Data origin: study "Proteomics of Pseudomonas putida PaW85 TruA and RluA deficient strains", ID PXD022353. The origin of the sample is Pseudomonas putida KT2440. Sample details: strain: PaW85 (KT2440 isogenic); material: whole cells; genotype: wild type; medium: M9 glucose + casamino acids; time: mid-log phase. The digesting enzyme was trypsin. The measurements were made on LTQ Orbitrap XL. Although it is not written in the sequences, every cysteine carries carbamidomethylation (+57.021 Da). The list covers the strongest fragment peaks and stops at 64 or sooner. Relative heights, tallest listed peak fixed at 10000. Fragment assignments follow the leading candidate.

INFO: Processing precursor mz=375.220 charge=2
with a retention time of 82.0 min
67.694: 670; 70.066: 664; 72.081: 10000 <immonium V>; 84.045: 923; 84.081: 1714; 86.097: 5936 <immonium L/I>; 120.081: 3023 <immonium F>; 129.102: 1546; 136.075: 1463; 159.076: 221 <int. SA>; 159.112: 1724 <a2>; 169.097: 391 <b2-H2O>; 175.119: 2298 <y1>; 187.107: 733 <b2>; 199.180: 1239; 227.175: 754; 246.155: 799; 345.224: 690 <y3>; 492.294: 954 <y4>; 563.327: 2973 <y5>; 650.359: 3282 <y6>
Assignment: VSAFLGR
ID confidence: 95%
Close rivals: none close
PTMs: none; Calculated monoisotopic mass: 748.4232 Da; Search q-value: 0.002; Protein match: Aspartyl/asparaginy/proline hydroxylase domain-containing protein (PP_4570, Q88E96); Species: Pseudomonas putida